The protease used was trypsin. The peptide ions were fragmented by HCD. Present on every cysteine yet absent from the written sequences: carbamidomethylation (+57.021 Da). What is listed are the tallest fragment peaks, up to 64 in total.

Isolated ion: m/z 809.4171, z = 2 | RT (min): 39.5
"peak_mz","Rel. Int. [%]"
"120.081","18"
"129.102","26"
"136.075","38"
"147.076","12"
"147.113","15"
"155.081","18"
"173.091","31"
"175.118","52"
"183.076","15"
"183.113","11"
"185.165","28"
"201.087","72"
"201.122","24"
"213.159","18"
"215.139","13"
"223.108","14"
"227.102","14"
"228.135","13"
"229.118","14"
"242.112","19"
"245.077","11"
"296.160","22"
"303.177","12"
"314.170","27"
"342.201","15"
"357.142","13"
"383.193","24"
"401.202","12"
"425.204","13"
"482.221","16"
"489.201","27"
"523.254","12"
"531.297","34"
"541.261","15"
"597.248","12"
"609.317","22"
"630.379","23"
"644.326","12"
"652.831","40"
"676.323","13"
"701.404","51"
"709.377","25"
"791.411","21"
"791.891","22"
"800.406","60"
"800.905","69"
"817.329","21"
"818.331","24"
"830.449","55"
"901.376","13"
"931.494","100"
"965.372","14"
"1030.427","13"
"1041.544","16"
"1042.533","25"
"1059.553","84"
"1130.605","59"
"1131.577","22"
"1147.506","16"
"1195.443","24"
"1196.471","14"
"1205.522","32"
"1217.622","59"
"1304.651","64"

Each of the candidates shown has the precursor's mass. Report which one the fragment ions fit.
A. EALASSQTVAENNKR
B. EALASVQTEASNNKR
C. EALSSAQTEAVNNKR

The answer is C, EALSSAQTEAVNNKR.

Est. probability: 99%
Fragment annotation: 175.118 is y1 | 531.297 is y4 | 701.404 is y6 | 830.449 is y7 | 931.494 is y8 | 1059.553 is y9 | 1217.622 is y11 | 609.317 is y11^2+ | 1304.651 is y12 | 652.831 is y12^2+ | 709.377 is y13^2+ | 201.087 is b2 | 314.170 is b3 | 401.202 is b4 | 1041.544 is y9-H2O | 1042.533 is y9-NH3 | 644.326 is y12-NH3^2+ | 183.076 is b2-H2O | 296.160 is b3-H2O | 383.193 is b4-H2O | 541.261 is b6-H2O | 173.091 is a2 | 800.406 is precursor-H2O^2+ | 800.905 is precursor-NH3^2+ | 183.113 is LS-H2O internal | 201.122 is LS internal